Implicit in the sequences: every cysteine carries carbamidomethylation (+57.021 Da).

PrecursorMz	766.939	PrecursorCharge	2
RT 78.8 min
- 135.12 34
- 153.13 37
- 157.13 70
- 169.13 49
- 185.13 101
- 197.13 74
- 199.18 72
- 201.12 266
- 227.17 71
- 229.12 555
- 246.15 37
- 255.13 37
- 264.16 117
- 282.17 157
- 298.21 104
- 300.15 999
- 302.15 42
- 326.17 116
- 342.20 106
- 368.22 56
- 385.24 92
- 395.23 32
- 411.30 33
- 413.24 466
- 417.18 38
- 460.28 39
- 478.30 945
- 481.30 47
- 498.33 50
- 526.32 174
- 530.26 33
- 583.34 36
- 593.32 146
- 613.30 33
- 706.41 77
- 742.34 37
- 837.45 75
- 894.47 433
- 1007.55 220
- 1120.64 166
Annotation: {"135.12": "y(1)-18", "153.13": "y(1)", "157.13": "int. LA-28", "169.13": "int. PV-28", "185.13": "int. LA", "197.13": "int. PV", "199.18": "int. IL-28", "201.12": "a(2)", "227.17": "int. IL", "229.12": "b(2)", "264.16": "y(2)-18", "282.17": "y(2)", "298.21": "int. LAI", "300.15": "b(3)", "302.15": "int. LGM", "326.17": "int. LDP", "385.24": "a(4)", "395.23": "b(4)-18", "411.30": "int. LAIL", "413.24": "b(4)", "417.18": "int. GMLD", "460.28": "y(4)-18", "478.30": "y(4)", "498.33": "a(5)", "526.32": "b(5)", "593.32": "y(5)", "706.41": "y(6)", "837.45": "y(7)", "894.47": "y(8)", "1007.55": "y(9)", "1120.64": "y(10)"}
Top candidate: DLAILLGMLDPVEK[Label:13C(6)], 99%
Explained intensity: 93%
Backbone bonds with an ion: 11 of 13
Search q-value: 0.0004
Source protein: Peroxiredoxin-6 (Prdx6, O08709)
Taxon: Mus musculus

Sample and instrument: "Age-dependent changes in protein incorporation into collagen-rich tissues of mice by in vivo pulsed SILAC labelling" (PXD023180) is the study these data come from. The sample was obtained from Mus musculus. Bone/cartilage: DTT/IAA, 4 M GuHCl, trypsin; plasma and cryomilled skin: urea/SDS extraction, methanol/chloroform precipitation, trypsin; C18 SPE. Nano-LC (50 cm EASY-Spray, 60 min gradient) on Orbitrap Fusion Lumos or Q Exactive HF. Conditions of this sample: treatment: pulsed SILAC heavy lysine diet. Protein cleavage by trypsin. Which fragmentation method? HCD.